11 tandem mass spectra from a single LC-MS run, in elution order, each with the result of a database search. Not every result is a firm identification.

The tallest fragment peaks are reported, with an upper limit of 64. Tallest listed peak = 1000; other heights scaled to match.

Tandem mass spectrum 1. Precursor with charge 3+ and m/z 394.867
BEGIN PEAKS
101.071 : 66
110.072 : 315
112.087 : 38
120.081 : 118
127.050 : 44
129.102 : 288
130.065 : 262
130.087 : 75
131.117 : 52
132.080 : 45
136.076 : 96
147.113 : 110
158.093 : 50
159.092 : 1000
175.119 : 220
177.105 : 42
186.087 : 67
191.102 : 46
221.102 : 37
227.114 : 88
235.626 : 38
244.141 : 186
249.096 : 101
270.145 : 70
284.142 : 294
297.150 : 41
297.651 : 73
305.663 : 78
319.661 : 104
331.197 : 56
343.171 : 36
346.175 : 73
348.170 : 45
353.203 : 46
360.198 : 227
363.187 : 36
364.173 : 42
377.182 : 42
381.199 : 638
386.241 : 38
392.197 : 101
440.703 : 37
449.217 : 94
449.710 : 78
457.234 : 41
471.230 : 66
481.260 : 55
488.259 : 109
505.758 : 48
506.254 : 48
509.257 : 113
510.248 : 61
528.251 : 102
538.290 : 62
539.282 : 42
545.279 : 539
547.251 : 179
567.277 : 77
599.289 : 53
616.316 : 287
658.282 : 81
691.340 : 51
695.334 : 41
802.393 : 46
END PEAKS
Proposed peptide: SRHWAGQGQR
Conf.: 0.99
Share of listed intensity explained: 63%; Backbone bonds with an ion: 7 of 9; Order taken from the database: S1-R2, G8-Q9
Assigned peaks: y1+ = 175.119 | y3+ = 360.198 | y4+ = 488.259 | y5+ = 545.279 | y6+ = 616.316 | y7+ = 802.393 | b2+ = 244.141 | b3+ = 381.199 | b3++ = 191.102 | b4+ = 567.277 | b4++ = 284.142 | b5++ = 319.661 | b6+ = 695.334 | b6++ = 348.170 | y1-NH3+ = 158.093 | y3-NH3+ = 343.171 | y4-NH3+ = 471.230 | y5-NH3+ = 528.251 | y6-NH3+ = 599.289 | b2-NH3+ = 227.114 | b3-H2O+ = 363.187 | b3-NH3+ = 364.173 | a3+ = 353.203 | a4+ = 539.282 | internal GQ = 186.087 | Imm-Q = 101.071 | Imm-H = 110.072 | Imm-R-NH3 = 112.087 | Imm-W = 159.092

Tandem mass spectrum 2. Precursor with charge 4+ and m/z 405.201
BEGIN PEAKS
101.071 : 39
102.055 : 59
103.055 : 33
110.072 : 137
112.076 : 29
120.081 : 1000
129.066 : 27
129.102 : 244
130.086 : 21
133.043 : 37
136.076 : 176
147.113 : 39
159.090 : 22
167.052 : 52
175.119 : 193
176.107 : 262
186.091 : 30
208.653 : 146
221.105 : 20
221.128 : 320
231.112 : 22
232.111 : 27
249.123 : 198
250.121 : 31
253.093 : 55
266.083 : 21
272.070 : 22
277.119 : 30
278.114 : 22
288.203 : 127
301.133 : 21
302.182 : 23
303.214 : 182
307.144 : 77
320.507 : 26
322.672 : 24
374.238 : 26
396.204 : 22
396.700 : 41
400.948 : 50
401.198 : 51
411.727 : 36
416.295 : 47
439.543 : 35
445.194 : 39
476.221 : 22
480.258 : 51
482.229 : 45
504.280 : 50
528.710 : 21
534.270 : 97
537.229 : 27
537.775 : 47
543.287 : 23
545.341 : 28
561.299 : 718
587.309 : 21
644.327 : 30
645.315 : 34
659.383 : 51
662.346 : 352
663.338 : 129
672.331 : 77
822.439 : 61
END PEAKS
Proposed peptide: K[Formyl]QC[Carbamidomethyl]VDHYNEIKR
Conf.: 0.45
Not ruled out: [Formyl]-KQC[Carbamidomethyl]VDHYNEIKR - 0.25
Too few site-determining ions to place the modification firmly.
Assigned peaks under the best match: y1+ = 175.119 | y2+ = 303.214 | y3+ = 416.295 | y3++ = 208.653 | y4+ = 545.341 | y5+ = 659.383 | y6+ = 822.439 | y6++ = 411.727 | y7++ = 480.258 | y7+++ = 320.507 | y8++ = 537.775 | y9++ = 587.309 | b8++ = 537.229 | b8-NH3++ = 528.710 | a1+ = 129.102 | precursor-NH3++++ = 400.948 | Imm-Q = 101.071 | Imm-E = 102.055 | Imm-H = 110.072 | Imm-C(cam) = 133.043 | Imm-Y = 136.076 | precursor-NH3++++ 13C = 401.198

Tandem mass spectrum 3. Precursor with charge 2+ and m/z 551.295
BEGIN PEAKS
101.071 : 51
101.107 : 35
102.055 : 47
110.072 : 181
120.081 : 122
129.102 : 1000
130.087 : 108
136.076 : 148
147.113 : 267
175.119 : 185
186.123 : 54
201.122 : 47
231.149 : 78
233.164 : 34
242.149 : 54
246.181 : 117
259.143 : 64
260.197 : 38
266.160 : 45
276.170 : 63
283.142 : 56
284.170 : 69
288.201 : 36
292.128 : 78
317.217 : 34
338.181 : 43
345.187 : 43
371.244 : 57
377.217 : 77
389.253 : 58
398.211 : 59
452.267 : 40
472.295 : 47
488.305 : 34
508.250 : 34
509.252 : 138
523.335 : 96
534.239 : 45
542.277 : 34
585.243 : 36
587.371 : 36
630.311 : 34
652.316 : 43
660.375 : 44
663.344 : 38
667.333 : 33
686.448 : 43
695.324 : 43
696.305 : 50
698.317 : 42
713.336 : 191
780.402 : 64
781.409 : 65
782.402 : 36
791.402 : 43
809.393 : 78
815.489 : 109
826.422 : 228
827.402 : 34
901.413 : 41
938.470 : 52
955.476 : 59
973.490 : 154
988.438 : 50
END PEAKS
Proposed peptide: KFIWT[Formyl]NHK
Conf.: 0.90
Share of listed intensity explained: 54%; Backbone bonds with an ion: 6 of 7; Order taken from the database: W4-T5
Assigned peaks: y1+ = 147.113 | y2+ = 284.170 | y3+ = 398.211 | y5+ = 713.336 | y6+ = 826.422 | y7+ = 973.490 | b2+ = 276.170 | b3+ = 389.253 | b7+ = 955.476 | y1-H2O+ = 129.102 | y1-NH3+ = 130.087 | y2-H2O+ = 266.160 | y5-H2O+ = 695.324 | y5-NH3+ = 696.305 | y6-NH3+ = 809.393 | b2-NH3+ = 259.143 | b3-H2O+ = 371.244 | a1+ = 101.107 | Imm-H = 110.072 | Imm-F = 120.081

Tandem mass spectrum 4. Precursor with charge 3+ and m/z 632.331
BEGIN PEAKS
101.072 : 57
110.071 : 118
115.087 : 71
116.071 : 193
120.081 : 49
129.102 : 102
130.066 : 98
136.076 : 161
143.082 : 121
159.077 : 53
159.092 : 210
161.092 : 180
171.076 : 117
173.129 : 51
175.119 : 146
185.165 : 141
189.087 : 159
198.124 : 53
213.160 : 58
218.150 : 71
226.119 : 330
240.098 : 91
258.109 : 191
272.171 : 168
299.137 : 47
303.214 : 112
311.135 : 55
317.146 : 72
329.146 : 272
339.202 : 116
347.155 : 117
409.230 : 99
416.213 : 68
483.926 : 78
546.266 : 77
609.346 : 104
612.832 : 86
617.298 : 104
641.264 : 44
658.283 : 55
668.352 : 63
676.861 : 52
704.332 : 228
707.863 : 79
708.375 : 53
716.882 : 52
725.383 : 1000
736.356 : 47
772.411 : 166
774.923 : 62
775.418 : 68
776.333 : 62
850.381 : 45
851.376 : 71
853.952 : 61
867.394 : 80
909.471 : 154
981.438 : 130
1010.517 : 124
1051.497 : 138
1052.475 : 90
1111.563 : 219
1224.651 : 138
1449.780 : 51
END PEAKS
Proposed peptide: STSAVPQITTHYTVHPR
Conf.: 0.99
Share of listed intensity explained: 60%; Backbone bonds with an ion: 13 of 16; Order taken from the database: S1-T2, S3-A4, T13-V14
Assigned peaks: y1+ = 175.119 | y2+ = 272.171 | y3+ = 409.230 | y5+ = 609.346 | y6+ = 772.411 | y7+ = 909.471 | y8+ = 1010.517 | y9+ = 1111.563 | y10+ = 1224.651 | y10++ = 612.832 | y11++ = 676.861 | y12++ = 725.383 | y13++ = 774.923 | y15++ = 853.952 | b2+ = 189.087 | b4+ = 347.155 | y11-NH3++ = 668.352 | b2-H2O+ = 171.076 | b3-H2O+ = 258.109 | b4-H2O+ = 329.146 | a2+ = 161.092 | internal SA = 159.077 | internal PQ-CO = 198.124 | internal PQ = 226.119 | internal PQI = 339.202 | Imm-Q = 101.072 | Imm-H = 110.071 | Imm-Y = 136.076 | y13++ 13C = 775.418

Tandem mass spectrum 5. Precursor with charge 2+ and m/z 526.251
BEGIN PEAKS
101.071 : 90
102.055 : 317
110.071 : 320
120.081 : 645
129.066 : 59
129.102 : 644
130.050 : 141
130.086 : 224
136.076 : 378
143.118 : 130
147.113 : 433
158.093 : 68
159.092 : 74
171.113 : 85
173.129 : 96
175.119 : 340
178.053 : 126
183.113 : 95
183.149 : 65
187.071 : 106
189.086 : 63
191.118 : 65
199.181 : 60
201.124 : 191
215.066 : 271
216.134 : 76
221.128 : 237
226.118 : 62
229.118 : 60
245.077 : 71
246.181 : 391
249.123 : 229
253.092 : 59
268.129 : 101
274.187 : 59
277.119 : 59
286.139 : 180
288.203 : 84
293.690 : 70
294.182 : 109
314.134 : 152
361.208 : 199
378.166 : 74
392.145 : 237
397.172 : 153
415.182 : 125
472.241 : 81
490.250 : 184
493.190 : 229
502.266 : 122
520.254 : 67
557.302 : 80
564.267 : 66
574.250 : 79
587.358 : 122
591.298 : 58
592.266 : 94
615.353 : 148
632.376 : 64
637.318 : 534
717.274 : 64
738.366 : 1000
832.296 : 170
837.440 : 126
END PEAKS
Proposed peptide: [Formyl]-GEVTFEDVK
Conf.: 0.90
Share of listed intensity explained: 66%; Backbone bonds with an ion: 7 of 8; Order taken from the database: G1-E2
Assigned peaks: y1+ = 147.113 | y2+ = 246.181 | y3+ = 361.208 | y4+ = 490.250 | y5+ = 637.318 | y6+ = 738.366 | y7+ = 837.440 | b2+ = 215.066 | b3+ = 314.134 | b4+ = 415.182 | y1-H2O+ = 129.102 | y1-NH3+ = 130.086 | y4-H2O+ = 472.241 | b4-H2O+ = 397.172 | a2+ = 187.071 | a3+ = 286.139 | internal VT-CO = 173.129 | internal VT-H2O = 183.113 | internal VT = 201.124 | internal TF-CO = 221.128 | internal EV = 229.118 | internal ED = 245.077 | internal TF = 249.123 | internal FE = 277.119 | internal TFE = 378.166 | internal FED = 392.145 | internal TFED = 493.190 | Imm-E = 102.055 | Imm-F = 120.081

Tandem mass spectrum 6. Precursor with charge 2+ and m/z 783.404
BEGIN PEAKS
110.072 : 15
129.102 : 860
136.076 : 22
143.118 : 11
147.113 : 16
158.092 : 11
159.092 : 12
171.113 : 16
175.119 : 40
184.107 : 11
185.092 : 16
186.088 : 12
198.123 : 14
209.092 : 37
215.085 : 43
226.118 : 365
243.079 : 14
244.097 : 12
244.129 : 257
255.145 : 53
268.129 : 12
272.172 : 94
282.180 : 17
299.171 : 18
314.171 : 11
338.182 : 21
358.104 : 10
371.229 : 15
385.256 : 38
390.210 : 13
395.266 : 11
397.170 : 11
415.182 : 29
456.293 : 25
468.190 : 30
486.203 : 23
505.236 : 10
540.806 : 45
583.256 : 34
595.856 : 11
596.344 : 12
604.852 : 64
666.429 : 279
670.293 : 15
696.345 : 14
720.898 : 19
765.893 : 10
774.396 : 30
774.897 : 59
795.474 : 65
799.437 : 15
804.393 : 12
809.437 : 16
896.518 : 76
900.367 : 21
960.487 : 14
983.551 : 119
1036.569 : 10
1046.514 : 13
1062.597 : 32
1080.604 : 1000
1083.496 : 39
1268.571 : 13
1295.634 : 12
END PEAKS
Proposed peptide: C[Pyro-carbamidomethyl]VDKPSTEPLALPR
Conf.: 0.75
Assigned peaks: y1+ = 175.119 | y2+ = 272.172 | y3+ = 385.256 | y4+ = 456.293 | y6+ = 666.429 | y7+ = 795.474 | y8+ = 896.518 | y9+ = 983.551 | y10+ = 1080.604 | y10++ = 540.806 | y11++ = 604.852 | b2+ = 243.079 | b3+ = 358.104 | b4+ = 486.203 | b5+ = 583.256 | b6+ = 670.293 | b8+ = 900.367 | b13++ = 696.345 | y1-NH3+ = 158.092 | y2-NH3+ = 255.145 | y10-H2O+ = 1062.597 | y11-H2O++ = 595.856 | y11-NH3++ = 596.344 | b4-H2O+ = 468.190 | a2+ = 215.085 | precursor-H2O++ = 774.396 | precursor-NH3++ = 774.897 | internal PS = 185.092 | internal DK = 244.129 | internal PLA = 282.180 | internal PLAL = 395.266 | internal PSTE = 415.182

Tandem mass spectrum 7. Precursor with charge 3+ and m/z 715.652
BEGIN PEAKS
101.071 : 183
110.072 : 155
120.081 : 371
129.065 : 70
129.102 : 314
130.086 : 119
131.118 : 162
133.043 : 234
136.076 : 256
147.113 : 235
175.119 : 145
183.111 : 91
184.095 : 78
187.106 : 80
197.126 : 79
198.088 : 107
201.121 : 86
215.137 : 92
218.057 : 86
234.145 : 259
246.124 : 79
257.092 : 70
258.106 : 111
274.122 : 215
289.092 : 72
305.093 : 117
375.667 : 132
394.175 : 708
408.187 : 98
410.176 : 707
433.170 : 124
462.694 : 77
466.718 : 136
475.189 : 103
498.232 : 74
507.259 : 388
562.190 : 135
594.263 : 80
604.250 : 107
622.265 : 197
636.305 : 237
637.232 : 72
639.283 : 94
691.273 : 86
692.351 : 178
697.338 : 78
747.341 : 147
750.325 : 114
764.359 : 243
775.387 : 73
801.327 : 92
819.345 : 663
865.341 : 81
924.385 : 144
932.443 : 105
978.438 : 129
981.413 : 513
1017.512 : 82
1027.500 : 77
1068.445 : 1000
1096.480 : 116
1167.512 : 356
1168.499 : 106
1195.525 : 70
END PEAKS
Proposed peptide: LC[Carbamidomethyl]GSGFQS[Formyl]IVSGC[Carbamidomethyl]QEIC[Carbamidomethyl]SK
Conf.: 0.85
Share of listed intensity explained: 56%; Backbone bonds with an ion: 13 of 18; Order taken from the database: L1-C2, G3-F6, S8-I9
Assigned peaks: y1+ = 147.113 | y2+ = 234.145 | y3+ = 394.175 | y4+ = 507.259 | y5+ = 636.305 | y6+ = 764.359 | y7+ = 924.385 | y7++ = 462.694 | y8+ = 981.413 | y9+ = 1068.445 | y10+ = 1167.512 | b2+ = 274.122 | b6+ = 622.265 | b7+ = 750.325 | b9+ = 978.438 | y1-H2O+ = 129.102 | y1-NH3+ = 130.086 | y6-NH3+ = 747.341 | b6-H2O+ = 604.250 | a2+ = 246.124 | internal VS = 187.106 | internal C[Carbamidomethyl]GS = 305.093 | Imm-Q = 101.071 | Imm-F = 120.081 | Imm-C(cam) = 133.043

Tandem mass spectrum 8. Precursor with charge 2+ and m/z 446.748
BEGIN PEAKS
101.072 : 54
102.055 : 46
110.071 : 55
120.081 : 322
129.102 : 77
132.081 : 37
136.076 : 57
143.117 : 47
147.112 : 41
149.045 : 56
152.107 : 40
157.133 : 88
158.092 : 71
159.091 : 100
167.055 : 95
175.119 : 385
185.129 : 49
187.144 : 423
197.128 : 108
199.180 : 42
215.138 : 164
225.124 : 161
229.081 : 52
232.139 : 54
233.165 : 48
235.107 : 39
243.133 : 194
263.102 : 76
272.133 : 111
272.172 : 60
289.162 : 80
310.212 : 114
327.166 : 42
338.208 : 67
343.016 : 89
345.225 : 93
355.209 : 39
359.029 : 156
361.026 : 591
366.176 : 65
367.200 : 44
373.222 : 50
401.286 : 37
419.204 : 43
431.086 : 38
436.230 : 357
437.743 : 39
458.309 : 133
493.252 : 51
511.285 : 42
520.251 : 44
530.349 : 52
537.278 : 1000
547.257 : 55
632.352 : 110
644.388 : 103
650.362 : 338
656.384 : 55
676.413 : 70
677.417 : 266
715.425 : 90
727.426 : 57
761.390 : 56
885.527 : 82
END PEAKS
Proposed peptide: [Formyl]-LTLTFNR
Conf.: 0.55
Not ruled out: LT[Formyl]LTFNR - 0.30
Too few site-determining ions to place the modification firmly.
Assigned peaks under the best match: y1+ = 175.119 | y2+ = 289.162 | y3+ = 436.230 | y4+ = 537.278 | y5+ = 650.362 | b2+ = 243.133 | y1-NH3+ = 158.092 | y2-NH3+ = 272.133 | y3-NH3+ = 419.204 | y4-NH3+ = 520.251 | y5-H2O+ = 632.352 | y6-H2O++ = 367.200 | b2-H2O+ = 225.124 | b3-H2O+ = 338.208 | a2+ = 215.138 | precursor-H2O++ = 437.743 | Imm-F = 120.081

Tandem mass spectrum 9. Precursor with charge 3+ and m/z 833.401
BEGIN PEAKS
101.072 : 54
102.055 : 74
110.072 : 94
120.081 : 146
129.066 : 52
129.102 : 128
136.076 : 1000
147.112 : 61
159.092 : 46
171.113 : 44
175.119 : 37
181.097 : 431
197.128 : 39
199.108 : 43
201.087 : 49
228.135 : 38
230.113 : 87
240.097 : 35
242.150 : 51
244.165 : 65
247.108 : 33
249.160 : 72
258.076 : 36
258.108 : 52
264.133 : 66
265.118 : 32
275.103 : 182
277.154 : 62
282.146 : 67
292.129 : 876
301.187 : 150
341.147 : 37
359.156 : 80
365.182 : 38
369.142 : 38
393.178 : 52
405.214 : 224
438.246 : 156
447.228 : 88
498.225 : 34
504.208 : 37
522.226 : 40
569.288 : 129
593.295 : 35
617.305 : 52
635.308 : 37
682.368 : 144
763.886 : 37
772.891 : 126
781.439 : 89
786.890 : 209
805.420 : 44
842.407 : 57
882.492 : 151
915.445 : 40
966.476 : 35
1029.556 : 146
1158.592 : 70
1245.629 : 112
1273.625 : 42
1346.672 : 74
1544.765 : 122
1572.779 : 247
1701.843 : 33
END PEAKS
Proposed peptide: YQLYTGAEPT[Formyl]TSEFTVLMHGPK
Conf.: 0.70
Not ruled out: YQLYTGAEPTTS[Formyl]EFTVLMHGPK - 0.10; YQLYTGAEPTT[Formyl]SEFTVLMHGPK - 0.05
Too few site-determining ions to place the modification firmly.
Assigned peaks under the best match: y1+ = 147.112 | y2+ = 244.165 | y3+ = 301.187 | y4+ = 438.246 | y5+ = 569.288 | y6+ = 682.368 | y7+ = 781.439 | y8+ = 882.492 | y9+ = 1029.556 | y10+ = 1158.592 | y11+ = 1245.629 | y12+ = 1346.672 | y14+ = 1572.779 | y14++ = 786.890 | y17++ = 915.445 | b2+ = 292.129 | b3+ = 405.214 | y1-H2O+ = 129.102 | y15-H2O++ = 842.407 | b2-NH3+ = 275.103 | a2+ = 264.133 | internal GA = 129.066 | internal AE = 201.087 | internal TGA = 230.113 | internal GAE-H2O = 240.097 | internal QL = 242.150 | internal YT-H2O = 247.108 | internal LY-CO = 249.160 | internal GAE = 258.108 | internal YT = 265.118 | internal LY = 277.154 | internal TGAE = 359.156 | internal YTGA = 393.178 | Imm-Q = 101.072 | Imm-E = 102.055 | Imm-H = 110.072 | Imm-F = 120.081 | Imm-Y = 136.076

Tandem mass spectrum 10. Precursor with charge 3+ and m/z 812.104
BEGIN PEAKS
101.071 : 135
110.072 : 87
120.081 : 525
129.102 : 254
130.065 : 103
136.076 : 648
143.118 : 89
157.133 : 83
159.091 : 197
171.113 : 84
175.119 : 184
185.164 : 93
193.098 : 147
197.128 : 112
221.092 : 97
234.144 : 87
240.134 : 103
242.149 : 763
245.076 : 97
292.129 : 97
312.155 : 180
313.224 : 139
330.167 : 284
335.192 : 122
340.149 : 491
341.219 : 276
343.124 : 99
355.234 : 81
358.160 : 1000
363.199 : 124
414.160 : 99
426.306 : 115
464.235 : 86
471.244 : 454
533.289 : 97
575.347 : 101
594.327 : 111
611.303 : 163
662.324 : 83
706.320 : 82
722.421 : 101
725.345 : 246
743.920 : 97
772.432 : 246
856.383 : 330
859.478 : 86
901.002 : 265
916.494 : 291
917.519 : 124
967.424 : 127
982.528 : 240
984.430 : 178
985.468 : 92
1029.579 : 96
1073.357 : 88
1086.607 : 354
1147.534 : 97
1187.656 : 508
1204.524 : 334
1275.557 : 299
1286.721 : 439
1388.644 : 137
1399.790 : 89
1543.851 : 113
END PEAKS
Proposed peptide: [Formyl]-ESILYGSLGSIVTGLGHFLVTSR
Conf.: 0.75
Not ruled out: ES[Formyl]ILYGSLGSIVTGLGHFLVTSR - 0.15
Too few site-determining ions to place the modification firmly.
Assigned peaks under the best match: y1+ = 175.119 | y3+ = 363.199 | y5+ = 575.347 | y6+ = 722.421 | y7+ = 859.478 | y8+ = 916.494 | y9+ = 1029.579 | y10+ = 1086.607 | y11+ = 1187.656 | y11++ = 594.327 | y12+ = 1286.721 | y13+ = 1399.790 | y14++ = 743.920 | y15+ = 1543.851 | y15++ = 772.432 | y18++ = 901.002 | y19++ = 982.528 | b2+ = 245.076 | b3+ = 358.160 | b4+ = 471.244 | b3-H2O+ = 340.149 | a3+ = 330.167 | internal LG-CO = 143.118 | internal LG = 171.113 | internal YG-CO = 193.098 | internal YG = 221.092 | Imm-H = 110.072 | Imm-F = 120.081 | Imm-Y = 136.076

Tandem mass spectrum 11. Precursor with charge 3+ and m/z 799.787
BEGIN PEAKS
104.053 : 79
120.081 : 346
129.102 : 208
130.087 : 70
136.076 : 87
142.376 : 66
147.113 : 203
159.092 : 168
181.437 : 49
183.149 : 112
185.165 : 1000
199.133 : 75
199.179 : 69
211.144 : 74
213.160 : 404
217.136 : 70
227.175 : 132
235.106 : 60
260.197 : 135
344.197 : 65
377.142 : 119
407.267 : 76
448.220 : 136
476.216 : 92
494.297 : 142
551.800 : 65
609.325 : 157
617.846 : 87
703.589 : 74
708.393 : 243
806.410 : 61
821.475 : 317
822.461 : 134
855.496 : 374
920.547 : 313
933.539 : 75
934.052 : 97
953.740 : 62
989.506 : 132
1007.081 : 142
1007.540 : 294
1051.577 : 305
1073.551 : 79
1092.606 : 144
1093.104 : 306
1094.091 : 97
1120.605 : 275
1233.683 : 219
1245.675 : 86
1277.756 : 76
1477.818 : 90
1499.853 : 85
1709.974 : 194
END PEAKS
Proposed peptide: none found

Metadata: Species of origin: Mus musculus. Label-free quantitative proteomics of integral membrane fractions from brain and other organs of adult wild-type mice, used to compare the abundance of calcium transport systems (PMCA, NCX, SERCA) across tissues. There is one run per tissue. Conditions of this sample: genotype: wild type; material: heart; extract: integral membrane fraction (carbonate-extracted); time: adult. Protein cleavage by trypsin.